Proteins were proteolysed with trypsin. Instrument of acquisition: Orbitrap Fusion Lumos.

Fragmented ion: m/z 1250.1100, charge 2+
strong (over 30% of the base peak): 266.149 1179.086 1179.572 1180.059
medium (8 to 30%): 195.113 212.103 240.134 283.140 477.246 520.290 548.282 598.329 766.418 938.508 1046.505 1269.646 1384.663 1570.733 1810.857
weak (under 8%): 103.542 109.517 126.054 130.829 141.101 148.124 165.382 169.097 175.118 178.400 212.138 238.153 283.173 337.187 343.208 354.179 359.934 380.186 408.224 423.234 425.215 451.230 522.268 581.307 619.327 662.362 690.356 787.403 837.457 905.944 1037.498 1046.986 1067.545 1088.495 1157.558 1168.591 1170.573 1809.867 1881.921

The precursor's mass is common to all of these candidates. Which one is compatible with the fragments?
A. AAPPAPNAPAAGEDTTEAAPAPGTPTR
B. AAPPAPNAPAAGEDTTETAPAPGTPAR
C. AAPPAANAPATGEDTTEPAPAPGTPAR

Candidate B: AAPPAPNAPAAGEDTTETAPAPGTPAR. A count of matched b and y ions gives 16 for A, 20 for B and 10 for C.

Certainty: confident
Fragment assignments:
y(1): 175.118
a(3): 212.138
b(3): 240.134
internal APP: 266.149
internal APN: 283.140
b(4): 337.187
y(3): 343.208
internal APNA: 354.179
b(5): 408.224
internal PAPNA: 451.230
internal PPAPN: 477.246
internal PNAPAA: 522.268
internal PPAPNA: 548.282
y(6)-NH3: 581.307
y(6): 598.329
b(7): 619.327
a(8): 662.362
b(8): 690.356
y(8): 766.418
b(9): 787.403
y(9): 837.457
y(10): 938.508
y(22)-H2O^2+: 1037.498
y(22)^2+: 1046.505
y(11): 1067.545
y(12): 1168.591
y(25)-NH3^2+: 1170.573
y(25)^2+: 1179.086
y(13): 1269.646
y(14): 1384.663
y(16): 1570.733
y(19): 1809.867
y(19) iso1: 1810.857